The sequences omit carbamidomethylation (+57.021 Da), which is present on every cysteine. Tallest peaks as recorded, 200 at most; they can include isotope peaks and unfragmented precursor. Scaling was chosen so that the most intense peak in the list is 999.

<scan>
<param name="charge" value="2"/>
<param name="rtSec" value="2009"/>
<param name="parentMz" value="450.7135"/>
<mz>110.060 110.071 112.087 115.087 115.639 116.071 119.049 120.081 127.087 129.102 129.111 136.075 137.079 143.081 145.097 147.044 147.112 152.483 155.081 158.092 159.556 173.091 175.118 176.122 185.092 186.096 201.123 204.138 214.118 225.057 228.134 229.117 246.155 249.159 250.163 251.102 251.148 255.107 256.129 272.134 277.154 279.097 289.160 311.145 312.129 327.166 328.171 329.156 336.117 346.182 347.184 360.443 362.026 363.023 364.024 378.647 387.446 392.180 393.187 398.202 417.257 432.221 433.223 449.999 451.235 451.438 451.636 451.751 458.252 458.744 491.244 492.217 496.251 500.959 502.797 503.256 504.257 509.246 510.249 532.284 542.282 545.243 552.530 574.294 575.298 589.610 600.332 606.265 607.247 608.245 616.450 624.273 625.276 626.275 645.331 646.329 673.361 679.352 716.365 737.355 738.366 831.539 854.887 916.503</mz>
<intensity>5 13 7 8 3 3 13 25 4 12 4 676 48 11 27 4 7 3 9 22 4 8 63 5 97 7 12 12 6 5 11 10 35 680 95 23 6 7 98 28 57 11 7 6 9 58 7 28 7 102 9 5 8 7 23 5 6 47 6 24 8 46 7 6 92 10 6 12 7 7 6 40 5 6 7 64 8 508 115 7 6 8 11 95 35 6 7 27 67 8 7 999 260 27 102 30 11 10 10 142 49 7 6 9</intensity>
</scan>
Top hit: YIDYGNR - 99%
Protein match: Staphylococcal nuclease domain-containing protein 1 (SND1, Q7KZF4) | Location: 763-769 | Organism: Homo sapiens
Explained peaks:
* 112.087 = immonium R-NH3
* 129.111 = immonium R
* 136.075 = immonium Y
* 137.079 = immonium Y 13C
* 158.092 = y1-NH3
* 175.118 = y1
* 176.122 = y1 13C
* 201.123 = int ID-CO
* 229.117 = int ID
* 249.159 = a2
* 250.163 = a2 13C
* 251.102 = int DY-CO
* 272.134 = y2-NH3
* 277.154 = b2
* 279.097 = int DY
* 289.160 = y2
* 328.171 = y3-H2O
* 329.156 = y3-NH3
* 336.117 = int DYG
* 346.182 = y3
* 347.184 = y3 13C
* 392.180 = b3
* 393.187 = b3 13C
* 492.217 = y4-NH3
* 509.246 = y4
* 510.249 = y4 13C
* 606.265 = y5-H2O
* 607.247 = y5-NH3
* 608.245 = y5-NH3 13C
* 624.273 = y5
* 625.276 = y5 13C
* 626.275 = y5 13C2
* 737.355 = y6

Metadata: Taxonomy: Homo sapiens. The data were collected using HCD fragmentation.